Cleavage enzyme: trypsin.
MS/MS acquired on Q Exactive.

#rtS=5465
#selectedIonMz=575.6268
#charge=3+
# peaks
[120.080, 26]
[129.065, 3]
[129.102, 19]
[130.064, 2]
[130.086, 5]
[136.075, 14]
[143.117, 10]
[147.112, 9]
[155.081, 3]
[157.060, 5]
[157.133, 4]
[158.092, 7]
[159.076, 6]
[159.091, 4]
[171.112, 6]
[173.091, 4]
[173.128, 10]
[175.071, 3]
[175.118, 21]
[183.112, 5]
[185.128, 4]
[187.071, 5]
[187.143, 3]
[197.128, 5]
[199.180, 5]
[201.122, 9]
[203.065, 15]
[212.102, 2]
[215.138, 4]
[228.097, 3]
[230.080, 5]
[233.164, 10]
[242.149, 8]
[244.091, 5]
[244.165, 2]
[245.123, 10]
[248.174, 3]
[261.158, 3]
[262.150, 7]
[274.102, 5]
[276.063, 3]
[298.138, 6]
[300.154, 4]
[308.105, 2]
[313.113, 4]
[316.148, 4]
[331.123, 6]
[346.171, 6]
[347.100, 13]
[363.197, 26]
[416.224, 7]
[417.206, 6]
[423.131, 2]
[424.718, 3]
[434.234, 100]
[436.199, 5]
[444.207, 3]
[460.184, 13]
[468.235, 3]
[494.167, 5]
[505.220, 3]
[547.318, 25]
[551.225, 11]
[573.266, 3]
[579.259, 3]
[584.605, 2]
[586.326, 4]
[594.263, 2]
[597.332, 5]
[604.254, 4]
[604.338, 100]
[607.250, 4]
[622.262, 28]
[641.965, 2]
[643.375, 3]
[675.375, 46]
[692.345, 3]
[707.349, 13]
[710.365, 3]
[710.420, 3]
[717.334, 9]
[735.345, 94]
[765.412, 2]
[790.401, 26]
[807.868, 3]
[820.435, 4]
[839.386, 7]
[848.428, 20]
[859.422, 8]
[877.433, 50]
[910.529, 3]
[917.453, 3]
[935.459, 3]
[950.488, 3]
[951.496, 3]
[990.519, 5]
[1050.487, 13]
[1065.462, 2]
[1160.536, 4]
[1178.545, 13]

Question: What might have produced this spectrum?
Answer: KFC(cam)DALISDAGIATSR
Confidence: 0.99

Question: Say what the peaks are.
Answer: 175.118 y1 | 262.150 y2 | 363.197 y3 | 434.234 y4 | 547.318 y5 | 604.338 y6 | 675.375 y7 | 790.401 y8 | 877.433 y9 | 990.519 y10 | 436.199 b3 | 551.225 b4 | 622.262 b5 | 735.345 b6 | 848.428 b7 | 424.718 b7^2 | 935.459 b8 | 468.235 b8^2 | 1050.487 b9 | 1178.545 b11 | 158.092 y1-NH3 | 245.123 y2-NH3 | 346.171 y3-NH3 | 416.224 y4-H2O | 417.206 y4-NH3 | 586.326 y6-H2O | 859.422 y9-H2O | 604.254 b5-H2O | 717.334 b6-H2O | 917.453 b8-H2O | 1160.536 b11-H2O | 248.174 a2 | 594.263 a5 | 707.349 a6 | 820.435 a7 | 129.065 internal-AG | 143.117 internal-GI-CO | 155.081 internal-AT-H2O | 157.133 internal-AL-CO | 159.076 internal-DA-CO | 171.112 internal-GI | 173.091 internal-AT | 173.128 internal-IS-CO | 175.071 internal-SD-CO | 183.112 internal-IS-H2O | 185.128 internal-AL | 187.071 internal-DA | 201.122 internal-IS | 203.065 internal-SD | 242.149 internal-AGI | 244.091 internal-DAG | 274.102 internal-SDA | 276.063 internal-C(cam)D | 298.138 internal-ISD-H2O | 300.154 internal-DAL | 308.105 internal-FC(cam) | 316.148 internal-ISD | 331.123 internal-SDAG | 347.100 internal-C(cam)DA | 423.131 internal-FC(cam)D | 460.184 internal-C(cam)DAL | 494.167 internal-FC(cam)DA | 120.080 Imm-F

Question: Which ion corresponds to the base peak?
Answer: The ion at m/z 434.234 is y4, corresponding to the last 4 residues (ATSR), charge 1+.